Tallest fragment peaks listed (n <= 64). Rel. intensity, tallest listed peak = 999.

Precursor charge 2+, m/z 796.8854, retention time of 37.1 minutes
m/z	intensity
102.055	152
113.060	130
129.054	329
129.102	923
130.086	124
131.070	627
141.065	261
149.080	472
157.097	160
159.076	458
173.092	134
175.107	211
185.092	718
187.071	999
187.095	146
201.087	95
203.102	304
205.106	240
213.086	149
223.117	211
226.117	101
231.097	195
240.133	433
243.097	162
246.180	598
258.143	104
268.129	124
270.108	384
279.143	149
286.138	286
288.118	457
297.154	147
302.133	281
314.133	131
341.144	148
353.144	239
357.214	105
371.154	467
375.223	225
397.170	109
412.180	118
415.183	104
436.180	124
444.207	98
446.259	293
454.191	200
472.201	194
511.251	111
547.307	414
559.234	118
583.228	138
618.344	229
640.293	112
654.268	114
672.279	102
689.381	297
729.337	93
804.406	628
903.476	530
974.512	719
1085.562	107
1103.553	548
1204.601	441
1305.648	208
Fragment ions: y2 246.180, y3 375.223, y4 446.259, y5 547.307, y6 618.344, y7 689.381, y8 804.406, y9 903.476, y10 974.512, y11 1103.553, y12 1204.601, y13 1305.648, b2 187.071, b3 288.118, y3-H2O 357.214, b3-H2O 270.108, b4-H2O 371.154, b5-H2O 472.201, b7-H2O 672.279, b15-H2O++ 729.337, a2 159.076, internal AT 173.092, internal TT-CO 175.107, internal TT-H2O 185.092, internal EA 201.087, internal TT 203.102, internal ET-H2O 213.086, internal ET 231.097, internal EK-H2O 240.133, internal EK 258.143, internal AVD 286.138, internal TEA 302.133, internal EAVD 415.183, imm. E 102.055
Peptide: GETTTEAVDAATAEKV (confident, 99%)
Molecular formula: C65H109N17O29 | Precursor error: -0.9 ppm | Share of listed intensity explained: 65% | Cleavages seen: 13 of 15 | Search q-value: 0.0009 | Protein: Immunoglobulin G-binding protein G (spg, P06654) | Precursor neutral mass: 1591.756 Da | Residues whose order the peaks leave open: G1-E2, K15-V16

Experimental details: Organism: Homo sapiens. The study asks how mis-expressed FOXC1 blocks monocyte/macrophage differentiation in acute myeloid leukemia. RIME (rapid immunoprecipitation mass spectrometry of endogenous protein) with a FOXC1 antibody versus an IgG isotype control was used to identify FOXC1 chromatin-associated interaction partners in the Fujioka AML cell line and in primary AML cells. Recorded for this sample: clinical group: acute myeloid leukemia; treatment: IgG isotype control pull-down; extract: RIME immunoprecipitate. Proteolysis: trypsin. Instrument used: Q Exactive. Fragmentation used: HCD.